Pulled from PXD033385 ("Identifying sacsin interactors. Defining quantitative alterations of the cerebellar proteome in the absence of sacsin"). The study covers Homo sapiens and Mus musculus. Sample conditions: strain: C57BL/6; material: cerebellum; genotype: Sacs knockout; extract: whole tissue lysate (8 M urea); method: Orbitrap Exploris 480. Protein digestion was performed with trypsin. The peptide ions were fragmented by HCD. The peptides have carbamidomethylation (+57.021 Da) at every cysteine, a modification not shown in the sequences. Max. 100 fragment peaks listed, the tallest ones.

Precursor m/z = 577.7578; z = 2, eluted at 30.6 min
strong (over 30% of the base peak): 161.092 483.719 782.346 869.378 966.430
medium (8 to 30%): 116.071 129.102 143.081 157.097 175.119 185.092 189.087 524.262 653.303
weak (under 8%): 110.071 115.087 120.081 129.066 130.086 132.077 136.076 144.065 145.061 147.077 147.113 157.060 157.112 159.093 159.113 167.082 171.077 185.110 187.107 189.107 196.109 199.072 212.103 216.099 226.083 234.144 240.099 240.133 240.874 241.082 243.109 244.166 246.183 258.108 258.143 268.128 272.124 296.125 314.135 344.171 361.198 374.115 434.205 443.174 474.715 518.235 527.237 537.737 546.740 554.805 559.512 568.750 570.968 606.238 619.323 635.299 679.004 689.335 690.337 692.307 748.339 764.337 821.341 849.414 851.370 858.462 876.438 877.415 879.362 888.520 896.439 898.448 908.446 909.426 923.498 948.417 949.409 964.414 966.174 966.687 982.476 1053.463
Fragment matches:
y1	175.119
y2	361.198
y3	524.262
y4	653.303
y5	782.346
y6	869.378
y7	966.430
y7^2	483.719
y8	1053.463
y8^2	527.237
b2	189.087
y2-NH3	344.171
y4-H2O	635.299
y5-H2O	764.337
y6-H2O	851.370
y7-H2O	948.417
y7-NH3	949.409
y7-H2O^2	474.715
y8-H2O^2	518.235
b2-H2O	171.077
b3-H2O	268.128
a2	161.092
a3	258.143
precursor-H2O^2	568.750
internal-SP-CO	157.097
internal-SP-H2O	167.082
internal-SP	185.092
internal-SPS	272.124
internal-PSE-H2O	296.125
internal-PSE	314.135
internal-PSEE	443.174
internal-PSEEY	606.238
Imm-Y	136.076
Imm-W	159.093
ID: TSPSEEYWR [0.99]
Chemical formula: C51H71N13O18; Calculated mass: 1153.5040 Da; Precursor error: -2.6 ppm; Share of listed intensity explained: 78%